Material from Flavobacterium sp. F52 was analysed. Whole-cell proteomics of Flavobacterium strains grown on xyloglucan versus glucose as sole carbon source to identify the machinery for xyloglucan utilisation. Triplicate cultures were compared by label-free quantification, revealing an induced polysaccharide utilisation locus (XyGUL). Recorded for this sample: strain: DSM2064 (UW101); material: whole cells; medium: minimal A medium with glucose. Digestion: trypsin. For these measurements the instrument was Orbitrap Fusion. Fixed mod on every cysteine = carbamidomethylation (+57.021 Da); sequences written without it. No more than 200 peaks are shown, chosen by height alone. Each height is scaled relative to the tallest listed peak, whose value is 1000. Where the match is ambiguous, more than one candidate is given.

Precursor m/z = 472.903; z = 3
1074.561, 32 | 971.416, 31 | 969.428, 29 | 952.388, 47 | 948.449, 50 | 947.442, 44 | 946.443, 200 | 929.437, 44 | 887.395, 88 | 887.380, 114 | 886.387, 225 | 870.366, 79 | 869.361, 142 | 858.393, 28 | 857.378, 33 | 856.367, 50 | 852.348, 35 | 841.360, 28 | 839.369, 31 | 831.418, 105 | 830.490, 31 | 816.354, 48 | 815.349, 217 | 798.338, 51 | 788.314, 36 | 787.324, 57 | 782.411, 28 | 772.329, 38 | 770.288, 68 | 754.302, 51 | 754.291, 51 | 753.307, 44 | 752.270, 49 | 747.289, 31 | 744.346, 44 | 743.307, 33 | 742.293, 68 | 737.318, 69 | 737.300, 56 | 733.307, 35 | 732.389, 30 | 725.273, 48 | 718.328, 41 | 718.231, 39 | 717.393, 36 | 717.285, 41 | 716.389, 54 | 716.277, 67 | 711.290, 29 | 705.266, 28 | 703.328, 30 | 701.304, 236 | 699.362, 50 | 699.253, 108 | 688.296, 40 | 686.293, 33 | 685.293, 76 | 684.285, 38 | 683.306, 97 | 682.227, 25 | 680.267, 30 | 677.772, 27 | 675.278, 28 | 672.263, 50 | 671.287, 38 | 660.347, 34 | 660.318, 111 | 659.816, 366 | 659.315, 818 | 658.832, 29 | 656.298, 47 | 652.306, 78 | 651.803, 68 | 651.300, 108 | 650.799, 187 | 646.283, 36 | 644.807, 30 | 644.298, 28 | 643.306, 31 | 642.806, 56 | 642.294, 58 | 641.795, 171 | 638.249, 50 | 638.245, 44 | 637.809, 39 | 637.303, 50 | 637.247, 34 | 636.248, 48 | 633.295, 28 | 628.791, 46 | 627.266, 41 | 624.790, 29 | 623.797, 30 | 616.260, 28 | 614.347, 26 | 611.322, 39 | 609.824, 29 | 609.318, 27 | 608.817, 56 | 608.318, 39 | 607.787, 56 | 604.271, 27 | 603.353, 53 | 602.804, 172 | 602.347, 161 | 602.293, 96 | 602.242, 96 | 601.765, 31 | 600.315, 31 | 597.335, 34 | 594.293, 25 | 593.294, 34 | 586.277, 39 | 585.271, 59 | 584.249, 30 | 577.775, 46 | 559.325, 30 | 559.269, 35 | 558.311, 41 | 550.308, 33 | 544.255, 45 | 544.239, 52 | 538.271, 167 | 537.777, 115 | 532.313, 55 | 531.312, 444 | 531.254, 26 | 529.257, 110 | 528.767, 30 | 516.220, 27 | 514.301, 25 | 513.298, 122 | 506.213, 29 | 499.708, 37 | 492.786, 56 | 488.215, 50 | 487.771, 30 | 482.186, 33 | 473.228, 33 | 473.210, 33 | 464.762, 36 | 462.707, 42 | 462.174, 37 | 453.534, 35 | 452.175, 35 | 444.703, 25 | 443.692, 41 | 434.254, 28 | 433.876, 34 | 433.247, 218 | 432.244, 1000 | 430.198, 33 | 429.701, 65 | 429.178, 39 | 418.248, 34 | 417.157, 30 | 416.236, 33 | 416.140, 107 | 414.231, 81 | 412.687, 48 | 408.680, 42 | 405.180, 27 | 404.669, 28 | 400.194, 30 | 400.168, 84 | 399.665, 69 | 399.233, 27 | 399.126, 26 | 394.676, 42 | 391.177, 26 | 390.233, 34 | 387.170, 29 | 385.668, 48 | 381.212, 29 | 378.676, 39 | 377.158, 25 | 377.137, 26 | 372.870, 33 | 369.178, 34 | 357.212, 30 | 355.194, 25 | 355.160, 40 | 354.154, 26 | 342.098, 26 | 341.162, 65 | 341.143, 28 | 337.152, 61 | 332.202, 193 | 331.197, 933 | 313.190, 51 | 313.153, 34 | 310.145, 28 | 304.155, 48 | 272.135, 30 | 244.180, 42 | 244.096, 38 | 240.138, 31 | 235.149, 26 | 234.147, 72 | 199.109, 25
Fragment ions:
234.15 → y2+
235.15 → y2+ M+1
313.19 → y3-H2O+
331.20 → y3+
332.20 → y3+ M+1
399.67 → b7-NH3++
414.23 → y4-H2O+
416.14 → internal DDNA
432.24 → y4+
433.25 → y4+ M+1
434.25 → y4+ M+2
443.69 → b8++
513.30 → y5-H2O+
514.30 → y5-H2O+ M+1
528.77 → y10-H2O++
529.26 → y10-NH3++
531.31 → y5+
532.31 → y5+ M+1
537.78 → y10++
593.29 → y11-H2O++
602.29 → y11++
602.35 → y6+
603.35 → y6+ M+1
650.80 → y12-NH3++
651.30 → y12-NH3++ M+1
651.80 → y12-NH3++ M+2
652.31 → y12-NH3++ M+3
659.32 → y12++
659.82 → y12++ M+1
660.32 → y12++ M+2
683.31 → b6-H2O+
684.29 → b6-NH3+
699.36 → y7-NH3+
701.30 → b6+
716.39 → y7+
717.39 → y7+ M+1
815.35 → b7+
816.35 → b7+ M+1
831.42 → y8+
858.39 → a8+
869.36 → b8-NH3+
870.37 → b8-NH3+ M+1
886.39 → b8+
887.40 → b8+ M+1
946.44 → y9+
947.44 → y9+ M+1
948.45 → y9+ M+2
Call: VNEKDDNAVTPSK (confidence 99%)
PTMs: none
Theoretical neutral mass: 1415.6892 Da
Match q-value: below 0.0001
Precursor neutral mass: 1415.687 Da
Order not fixed by the main ion series: S12-K13